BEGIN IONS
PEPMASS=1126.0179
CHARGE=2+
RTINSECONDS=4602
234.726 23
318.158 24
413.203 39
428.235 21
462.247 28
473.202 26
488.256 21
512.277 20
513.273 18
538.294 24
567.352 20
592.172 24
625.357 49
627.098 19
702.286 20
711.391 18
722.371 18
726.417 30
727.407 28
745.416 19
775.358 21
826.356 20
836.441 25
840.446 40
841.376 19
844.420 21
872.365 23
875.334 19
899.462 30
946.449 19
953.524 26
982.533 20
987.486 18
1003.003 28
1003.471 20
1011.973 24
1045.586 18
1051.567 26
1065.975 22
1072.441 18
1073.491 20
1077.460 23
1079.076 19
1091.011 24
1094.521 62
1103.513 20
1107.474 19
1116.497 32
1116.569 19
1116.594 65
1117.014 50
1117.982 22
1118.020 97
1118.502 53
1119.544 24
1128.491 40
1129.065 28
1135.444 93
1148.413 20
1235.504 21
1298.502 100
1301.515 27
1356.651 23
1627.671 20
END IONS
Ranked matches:
1. VPSVELTNLYPYC[+71.0371]DYEM[+15.9949]K | 90%
Modified residues: propionamide on C13 and oxidation on M17; Formula: C101H151N21O33S2; Mass error: -0.5 ppm; Explained intensity: 28%; Backbone bonds with an ion: 7 of 17; Source protein: Integrin beta-4 (ITGB4, P16144); Position in protein: 1178-1195; Protein's organism: Homo sapiens; Precursor neutral mass: 2250.021 Da
Assigned peaks: 1298.50 -> y9 | 1135.44 -> y8 | 1116.59 -> b10 | 1117.01 -> prec-H2O 2+ | 625.36 -> b6 | 840.45 -> b8 | 413.20 -> internal PSVE | 726.42 -> b7 | 953.52 -> b9 | 512.28 -> b5 | 875.33 -> y6

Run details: The origin of the sample is Homo sapiens. Sample details: material: cerebral cortex; clinical group: chronic traumatic encephalopathy; extract: sarkosyl-insoluble fraction. Cleaved with trypsin. Instrument | timsTOF Pro.